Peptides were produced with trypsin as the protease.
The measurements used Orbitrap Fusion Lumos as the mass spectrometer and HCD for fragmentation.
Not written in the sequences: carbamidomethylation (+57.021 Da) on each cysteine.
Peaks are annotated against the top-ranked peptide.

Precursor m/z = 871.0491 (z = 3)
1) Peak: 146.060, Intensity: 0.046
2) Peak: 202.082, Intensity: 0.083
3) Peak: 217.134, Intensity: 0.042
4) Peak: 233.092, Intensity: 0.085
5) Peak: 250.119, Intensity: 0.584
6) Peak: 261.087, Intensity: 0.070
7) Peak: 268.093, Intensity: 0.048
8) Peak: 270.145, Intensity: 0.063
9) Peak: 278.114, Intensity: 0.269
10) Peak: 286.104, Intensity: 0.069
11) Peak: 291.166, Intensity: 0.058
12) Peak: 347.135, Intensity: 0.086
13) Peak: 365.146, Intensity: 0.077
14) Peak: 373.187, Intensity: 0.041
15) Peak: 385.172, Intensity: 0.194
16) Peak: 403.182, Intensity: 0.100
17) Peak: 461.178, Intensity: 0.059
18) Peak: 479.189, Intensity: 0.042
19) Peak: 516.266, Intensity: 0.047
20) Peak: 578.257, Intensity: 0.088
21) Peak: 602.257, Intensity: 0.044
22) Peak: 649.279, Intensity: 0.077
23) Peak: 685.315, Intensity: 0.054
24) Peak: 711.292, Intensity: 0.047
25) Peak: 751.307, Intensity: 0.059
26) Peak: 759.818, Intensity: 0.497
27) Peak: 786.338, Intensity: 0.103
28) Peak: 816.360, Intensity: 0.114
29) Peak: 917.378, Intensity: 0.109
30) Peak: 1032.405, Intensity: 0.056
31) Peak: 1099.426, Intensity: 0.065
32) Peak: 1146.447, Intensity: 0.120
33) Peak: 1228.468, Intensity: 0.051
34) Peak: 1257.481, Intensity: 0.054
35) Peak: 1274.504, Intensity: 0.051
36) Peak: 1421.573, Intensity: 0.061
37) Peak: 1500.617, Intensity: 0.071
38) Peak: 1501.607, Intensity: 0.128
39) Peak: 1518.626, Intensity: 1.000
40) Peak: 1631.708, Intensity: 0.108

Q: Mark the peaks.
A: y3 291.166, y6 649.279, y7 786.338, y8 917.378, y9 1032.405, y10 1146.447, y11 1274.504, y12 1421.573, y12++ 711.292, y13 1518.626, y13++ 759.818, y14 1631.708, y14++ 816.360, b2 278.114, b3 365.146, b4 479.189, b5 578.257, y4-NH3 403.182, y11-NH3 1257.481, y13-H2O 1500.617, y13-NH3 1501.607, y13-NH3++ 751.307, b2-NH3 261.087, b3-H2O 347.135, b4-H2O 461.178, a2 250.119, internal-SN 202.082, internal-PFQ 373.187, internal-PFQND 602.257

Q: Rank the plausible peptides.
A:
* NYSNVDTSVIPFQNDMHNDESGK | 0.99

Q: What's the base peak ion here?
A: m/z 1518.626 is y13: the last 13 residues (PFQNDMHNDESGK), charge 1+.

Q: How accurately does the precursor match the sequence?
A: Using the theoretical m/z of 871.0504, one obtains an error of -1.4 ppm.

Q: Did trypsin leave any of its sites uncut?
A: No missed sites.

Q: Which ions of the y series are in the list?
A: y3, y6, y7, y8, y9, y10, y11, y12, y13 and y14.